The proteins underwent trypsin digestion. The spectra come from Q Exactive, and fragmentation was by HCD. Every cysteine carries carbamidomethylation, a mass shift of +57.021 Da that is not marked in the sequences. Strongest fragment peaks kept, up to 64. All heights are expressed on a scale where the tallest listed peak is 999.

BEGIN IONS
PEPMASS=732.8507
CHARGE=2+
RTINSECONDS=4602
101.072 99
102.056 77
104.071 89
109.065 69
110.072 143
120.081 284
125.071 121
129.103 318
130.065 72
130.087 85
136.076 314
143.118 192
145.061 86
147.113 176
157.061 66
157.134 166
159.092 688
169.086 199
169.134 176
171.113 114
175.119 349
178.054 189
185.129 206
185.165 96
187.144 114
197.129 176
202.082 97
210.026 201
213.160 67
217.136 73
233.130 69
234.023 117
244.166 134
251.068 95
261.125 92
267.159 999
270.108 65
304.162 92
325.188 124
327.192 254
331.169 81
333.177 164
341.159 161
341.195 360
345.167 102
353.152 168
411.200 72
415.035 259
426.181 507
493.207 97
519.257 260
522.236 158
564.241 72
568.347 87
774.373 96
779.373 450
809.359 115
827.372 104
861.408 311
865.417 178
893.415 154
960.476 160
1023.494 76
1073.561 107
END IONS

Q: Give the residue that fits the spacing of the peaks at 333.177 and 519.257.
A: For a gap of 186.080, the match is tryptophan (W), with residue mass 186.079.

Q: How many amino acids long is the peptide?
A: Residues: 12.

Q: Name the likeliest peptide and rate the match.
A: IANSWNPYWGEK
Conf.: confident, 99%

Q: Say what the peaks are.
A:
  102.056 immonium E
  129.103 y1-H2O+
  130.087 y1-NH3+
  136.076 immonium Y
  147.113 y1+
  157.134 a2+
  159.092 immonium W
  185.129 b2+
  333.177 y3+
  519.257 y4+
  779.373 y6+
  893.415 y7+